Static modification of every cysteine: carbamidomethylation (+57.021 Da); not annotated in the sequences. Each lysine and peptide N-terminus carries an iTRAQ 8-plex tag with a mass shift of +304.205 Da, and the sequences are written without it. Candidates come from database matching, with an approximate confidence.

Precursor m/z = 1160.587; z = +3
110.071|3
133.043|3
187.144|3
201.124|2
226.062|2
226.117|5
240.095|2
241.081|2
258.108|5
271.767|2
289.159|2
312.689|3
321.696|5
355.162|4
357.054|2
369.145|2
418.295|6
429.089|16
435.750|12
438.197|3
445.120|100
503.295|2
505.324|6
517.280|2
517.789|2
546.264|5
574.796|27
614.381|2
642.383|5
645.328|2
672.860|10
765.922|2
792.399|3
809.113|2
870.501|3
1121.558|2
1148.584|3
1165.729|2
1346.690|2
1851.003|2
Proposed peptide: LSHLDYDITLQEAGLCPQETVFVQERN
Match probability: 0.90
Modified residues: only the fixed ones
Elemental formula: C145[13C]7H239N40[15N]O50S
Calculated monoisotopic mass: 3478.7345 Da
Matched intensity: 45%
Residues whose order the peaks leave open: L4-D5, I8-C16, P17-Q18, E19-V21, Q24-E25, R26-N27
Annotated peaks:
| m/z | ion |
|---|---|
| 110.071 | Imm-H |
| 133.043 | Imm-C(cam) |
| 240.095 | internal-EAG-H2O |
| 258.108 | internal-EAG |
| 289.159 | y2 |
| 312.689 | b3-H2O++ |
| 321.696 | b3++ |
| 355.162 | internal-PQE |
| 418.295 | b1 |
| 435.750 | b5++ |
| 505.324 | b2 |
| 517.280 | b6++ |
| 517.789 | b6++ isotope |
| 546.264 | y4 |
| 574.796 | b7++ |
| 614.381 | a3 |
| 642.383 | b3 |
| 645.328 | y5 |
| 672.860 | b9-H2O++ |
| 792.399 | y6 |
| 870.501 | b5 |
| 1121.558 | y9 |
| 1148.584 | b7 |
| 1346.690 | y11 |

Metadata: The sample comes from Rattus rattus. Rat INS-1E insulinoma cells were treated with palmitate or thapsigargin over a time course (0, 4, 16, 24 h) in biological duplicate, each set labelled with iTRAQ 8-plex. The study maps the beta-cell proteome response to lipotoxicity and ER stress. The digestion used trypsin. Mass spectrometer LTQ Orbitrap Velos, fragmentation HCD.